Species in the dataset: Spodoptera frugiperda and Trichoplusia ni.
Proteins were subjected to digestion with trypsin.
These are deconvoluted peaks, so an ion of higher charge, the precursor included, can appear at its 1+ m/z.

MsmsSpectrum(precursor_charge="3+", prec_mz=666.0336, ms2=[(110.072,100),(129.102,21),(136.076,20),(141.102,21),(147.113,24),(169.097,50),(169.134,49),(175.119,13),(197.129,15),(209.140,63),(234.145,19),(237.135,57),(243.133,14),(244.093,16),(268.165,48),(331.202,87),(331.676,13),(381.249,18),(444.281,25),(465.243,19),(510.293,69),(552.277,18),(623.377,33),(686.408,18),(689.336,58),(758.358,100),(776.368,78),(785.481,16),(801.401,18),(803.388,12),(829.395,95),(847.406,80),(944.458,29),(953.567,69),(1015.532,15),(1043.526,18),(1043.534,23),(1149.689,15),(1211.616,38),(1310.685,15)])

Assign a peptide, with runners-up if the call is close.
HVIDSHSAPVPAVLEIPSK (99%)

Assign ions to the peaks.
147.113 [y(1)], 234.145 [y(2)], 444.281 [y(4)], 686.408 [y(6)], 785.481 [y(7)], 953.567 [y(9)], 1149.689 [y(11)], 237.135 [b(2)], 465.243 [b(4)], 552.277 [b(5)], 689.336 [b(6)], 776.368 [b(7)], 847.406 [b(8)], 944.458 [b(9)], 1043.526 [b(10)], 1211.616 [b(12)], 1310.685 [b(13)], 129.102 [y(1)-H2O], 758.358 [b(7)-H2O], 829.395 [b(8)-H2O], 209.140 [a(2)], 1015.532 [a(10)], 141.102 [int(AP-CO)], 169.097 [int(AP)], 169.134 [int(PV-CO)], 197.129 [int(PV)], 243.133 [int(LE)], 268.165 [int(APV)], 381.249 [int(PAVL)], 510.293 [int(PAVLE)], 623.377 [int(PAVLEI)], 110.072 [immonium H]

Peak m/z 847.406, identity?
The peak at m/z 847.406 is assigned to b(8), which represents the first 8 residues (HVIDSHSA), charge 1+.

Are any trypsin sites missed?
No, none.

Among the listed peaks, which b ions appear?
b2, b4, b5, b6, b7, b8, b9, b10, b12 and b13.